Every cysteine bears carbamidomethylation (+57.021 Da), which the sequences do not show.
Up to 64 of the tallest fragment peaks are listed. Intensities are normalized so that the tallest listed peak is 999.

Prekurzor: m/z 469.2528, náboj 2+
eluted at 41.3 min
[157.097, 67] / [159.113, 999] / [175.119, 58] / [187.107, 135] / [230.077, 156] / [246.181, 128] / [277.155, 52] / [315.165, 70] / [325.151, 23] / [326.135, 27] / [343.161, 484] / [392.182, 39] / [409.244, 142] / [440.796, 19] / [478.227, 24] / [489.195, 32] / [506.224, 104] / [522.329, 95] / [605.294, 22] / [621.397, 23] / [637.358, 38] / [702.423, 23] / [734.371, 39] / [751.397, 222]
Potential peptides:
1. SVNDLYVK - secure
Monoisotopic mass: 936.4916 Da | Backbone bonds with an ion: 5 of 7 | Observed mass: 936.491 Da
Fragment assignments: 246.18 [y2 +VK]; 409.24 [y3 +Y]; 522.33 [y4 +L]; 637.36 [y5 +D]; 751.40 [y6 +N]; 187.11 [b2 +SV]; 734.37 [y6-NH3]; 159.11 [a2]; 230.08 [internal ND]; 277.16 [internal LY]; 343.16 [internal NDL]; 392.18 [internal DLY]; 506.22 [internal NDLY]

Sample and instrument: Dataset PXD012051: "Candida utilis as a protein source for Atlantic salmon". The sample was sourced from Salmo salar. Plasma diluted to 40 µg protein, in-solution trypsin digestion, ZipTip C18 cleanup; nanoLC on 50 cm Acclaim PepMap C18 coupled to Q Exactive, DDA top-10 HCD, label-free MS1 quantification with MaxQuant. Conditions of this sample: material: blood plasma. The digestion used trypsin. Run on Q Exactive.